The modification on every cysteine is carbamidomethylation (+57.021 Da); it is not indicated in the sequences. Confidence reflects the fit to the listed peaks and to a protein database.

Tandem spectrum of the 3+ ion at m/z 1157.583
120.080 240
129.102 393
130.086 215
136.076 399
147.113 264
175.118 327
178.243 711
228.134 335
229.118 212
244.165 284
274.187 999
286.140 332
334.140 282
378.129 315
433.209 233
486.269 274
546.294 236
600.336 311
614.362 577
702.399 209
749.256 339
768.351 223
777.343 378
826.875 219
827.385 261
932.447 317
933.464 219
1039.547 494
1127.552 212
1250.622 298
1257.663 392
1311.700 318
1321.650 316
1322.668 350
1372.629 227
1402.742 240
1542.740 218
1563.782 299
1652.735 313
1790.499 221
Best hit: SKTQDDFLM(+15.99)ENIDVIVATIAFGM(+15.99)GIDKPDVR
Conf.: good, 90%
Chemical formula: C151H244N38O51S2; Calculated monoisotopic mass: 3469.7109 Da; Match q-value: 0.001; Precursor neutral mass: 3469.727 Da; Stretches of unproven order: S1-D13, I15-I19, F21-D26, P28-D29
Identified fragments:
120.080 240 Imm-F
129.102 393 unassigned
130.086 215 unassigned
136.076 399 unassigned
147.113 264 unassigned
175.118 327 y1
178.243 711 unassigned
228.134 335 unassigned
229.118 212 unassigned
244.165 284 unassigned
274.187 999 y2
286.140 332 GID internal
334.140 282 unassigned
378.129 315 DDF internal
433.209 233 unassigned
486.269 274 y4
546.294 236 unassigned
600.336 311 unassigned
614.362 577 y5
702.399 209 unassigned
749.256 339 unassigned
768.351 223 b13-H2O++
777.343 378 b13++
826.875 219 b14++
827.385 261 unassigned
932.447 317 unassigned
933.464 219 unassigned
1039.547 494 y10-CH4SO
1127.552 212 unassigned
1250.622 298 y11
1257.663 392 y12-CH4SO
1311.700 318 unassigned
1321.650 316 y12
1322.668 350 unassigned
1372.629 227 unassigned
1402.742 240 unassigned
1542.740 218 unassigned
1563.782 299 unassigned
1652.735 313 b14
1790.499 221 unassigned

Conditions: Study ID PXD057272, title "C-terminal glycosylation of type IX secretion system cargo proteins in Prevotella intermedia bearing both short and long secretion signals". Material from Prevotella intermedia ATCC 25611 = DSM 20706 was analysed. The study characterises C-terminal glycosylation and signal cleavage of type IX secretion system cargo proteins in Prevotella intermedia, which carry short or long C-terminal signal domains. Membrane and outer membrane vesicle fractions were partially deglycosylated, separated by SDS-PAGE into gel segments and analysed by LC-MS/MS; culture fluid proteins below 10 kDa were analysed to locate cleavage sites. Digest: trypsin. Mass spectrometer: Orbitrap Fusion Lumos.